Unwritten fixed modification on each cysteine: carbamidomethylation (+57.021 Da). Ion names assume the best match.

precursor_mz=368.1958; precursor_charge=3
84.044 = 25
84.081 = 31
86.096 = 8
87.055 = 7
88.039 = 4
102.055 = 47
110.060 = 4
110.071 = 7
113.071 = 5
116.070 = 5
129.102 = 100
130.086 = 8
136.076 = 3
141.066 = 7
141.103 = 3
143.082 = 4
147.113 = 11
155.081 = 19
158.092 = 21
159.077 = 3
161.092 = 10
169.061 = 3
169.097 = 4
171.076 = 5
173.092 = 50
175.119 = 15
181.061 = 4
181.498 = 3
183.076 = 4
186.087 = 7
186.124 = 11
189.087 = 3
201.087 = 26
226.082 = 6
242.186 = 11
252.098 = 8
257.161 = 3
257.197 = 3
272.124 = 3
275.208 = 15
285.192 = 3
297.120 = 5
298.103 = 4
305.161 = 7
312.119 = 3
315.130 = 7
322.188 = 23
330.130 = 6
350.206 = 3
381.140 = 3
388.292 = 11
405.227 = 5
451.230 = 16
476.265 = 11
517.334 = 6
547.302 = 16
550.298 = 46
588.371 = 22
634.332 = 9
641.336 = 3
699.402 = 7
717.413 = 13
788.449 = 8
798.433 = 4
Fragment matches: 129.102 (y1-H2O); 173.092 (a2); 102.055 (Imm-E); 84.081 (Imm-K-NH3); 201.087 (b2); 84.044 (Imm-E-H2O); 588.371 (y5); 275.208 (y2); 717.413 (y6); 388.292 (y3); 147.113 (y1); 130.086 (y1-NH3); 788.449 (y7); 86.096 (Imm-L/I); 315.130 (b3); 87.055 (Imm-N); 699.402 (y6-H2O); 330.130 (internal EAE); 517.334 (y4); 297.120 (b3-H2O); 183.076 (b2-H2O); 298.103 (b3-NH3); 350.206 (y6-H2O++); 312.119 (internal EAE-H2O); 257.197 (y2-H2O); 272.124 (internal AEA)
Assignment: AENAEAELKK [confident]
Molecular formula: C46H79N13O18; Monoisotopic mass: 1101.5666 Da; Error: -0.9 ppm; Matched intensity: 57%; Bond coverage: 8 of 9; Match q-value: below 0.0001; Protein: Transmembrane protein (TGME49_313080, A0A125YIQ9); Residues: 97-106; Species: Toxoplasma gondii; Precursor neutral mass: 1101.566 Da; Order not fixed by the main ion series: A1-E2

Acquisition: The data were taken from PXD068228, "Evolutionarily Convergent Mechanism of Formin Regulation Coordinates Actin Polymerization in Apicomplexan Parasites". The sample material stems from Toxoplasma gondii ME49. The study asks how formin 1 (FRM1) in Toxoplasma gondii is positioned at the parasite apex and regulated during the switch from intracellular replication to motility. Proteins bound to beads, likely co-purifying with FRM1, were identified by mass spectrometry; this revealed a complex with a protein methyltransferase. Conditions of this sample: strain: ME49; extract: in-gel tryptic digest. Peptides were generated by digestion with trypsin. MS instrument: Orbitrap Eclipse.